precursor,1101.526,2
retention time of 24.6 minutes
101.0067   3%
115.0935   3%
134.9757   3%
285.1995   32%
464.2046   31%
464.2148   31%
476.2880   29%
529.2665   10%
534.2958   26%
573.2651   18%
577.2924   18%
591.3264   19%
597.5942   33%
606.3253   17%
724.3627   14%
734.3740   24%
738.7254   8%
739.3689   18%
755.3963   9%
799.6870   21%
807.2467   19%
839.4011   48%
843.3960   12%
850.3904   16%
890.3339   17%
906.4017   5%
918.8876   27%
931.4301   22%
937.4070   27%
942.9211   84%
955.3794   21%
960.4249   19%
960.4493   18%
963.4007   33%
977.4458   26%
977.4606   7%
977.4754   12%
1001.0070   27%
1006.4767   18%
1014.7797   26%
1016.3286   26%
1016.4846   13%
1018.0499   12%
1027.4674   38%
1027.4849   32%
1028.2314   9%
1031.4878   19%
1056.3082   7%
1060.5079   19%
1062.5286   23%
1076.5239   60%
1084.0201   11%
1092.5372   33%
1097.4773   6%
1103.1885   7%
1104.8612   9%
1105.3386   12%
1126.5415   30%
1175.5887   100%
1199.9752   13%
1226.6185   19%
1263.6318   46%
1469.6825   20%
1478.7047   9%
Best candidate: GILGYTEDQVVSTDFISDSR (confidence 99%)
PTMs: none
Chemical formula: C95H148N24O36
Cleavages seen: 10 of 19
Protein: Glyceraldehyde-3-phosphate dehydrogenase (DAPK24_000430, A0AAV5QXE4)
Organism: Pichia kluyveri
Order taken from the database: G1-I2, L3-G4, Y5-E7, D8-Q9, S12-T13, S17-R20
Assigned peaks:
y4+ 464.21
y5+ 577.29
y6+ 724.36
y7+ 839.40
y9+ 1027.47
y10+ 1126.54
y16++ 931.43
y18++ 1016.48
b7+ 734.37
b9+ 977.46
b10+ 1076.52
b11+ 1175.59
b14+ 1478.70
b9-NH3+ 960.42
precursor-H2O++ 1092.54

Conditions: Organisms in this study: Pichia kudriavzevii and Pichia kluyveri. Enzyme: trypsin. The data come from timsTOF Pro.